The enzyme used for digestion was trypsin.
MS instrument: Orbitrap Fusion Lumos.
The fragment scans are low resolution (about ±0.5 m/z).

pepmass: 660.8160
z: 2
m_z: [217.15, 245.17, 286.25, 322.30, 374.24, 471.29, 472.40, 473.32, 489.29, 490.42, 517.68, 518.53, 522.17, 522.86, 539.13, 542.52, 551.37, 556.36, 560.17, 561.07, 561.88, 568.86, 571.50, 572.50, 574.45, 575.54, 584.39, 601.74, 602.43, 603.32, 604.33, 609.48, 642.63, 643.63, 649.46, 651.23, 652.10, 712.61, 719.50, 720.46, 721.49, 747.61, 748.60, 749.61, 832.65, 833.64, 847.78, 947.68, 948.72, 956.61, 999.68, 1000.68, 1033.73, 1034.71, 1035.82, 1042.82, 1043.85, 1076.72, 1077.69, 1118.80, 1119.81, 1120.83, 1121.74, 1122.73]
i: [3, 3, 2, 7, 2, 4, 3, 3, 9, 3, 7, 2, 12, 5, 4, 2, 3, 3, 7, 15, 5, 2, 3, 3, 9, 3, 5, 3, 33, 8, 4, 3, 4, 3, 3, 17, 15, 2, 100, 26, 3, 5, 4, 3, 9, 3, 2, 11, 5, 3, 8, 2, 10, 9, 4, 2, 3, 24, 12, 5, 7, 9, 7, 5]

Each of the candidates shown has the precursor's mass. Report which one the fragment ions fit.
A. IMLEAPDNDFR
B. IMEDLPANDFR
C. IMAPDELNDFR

IMEDLPANDFR, candidate B.

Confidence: 0.99
Fragment annotation:
a(2): 217.15
b(2): 245.17
y(2): 322.30
b(3): 374.24
b(4)-H2O: 471.29
b(4): 489.29
b(4)+i: 490.42
y(4): 551.37
a(5): 574.45
b(5)-H2O: 584.39
b(5): 602.43
b(5)+i: 603.32
y(6): 719.50
y(6)+i: 720.46
y(7): 832.65
y(7)+i: 833.64
y(8): 947.68
y(8)+i: 948.72
b(9): 999.68
b(9)+i: 1000.68
y(9): 1076.72
y(9)+i: 1077.69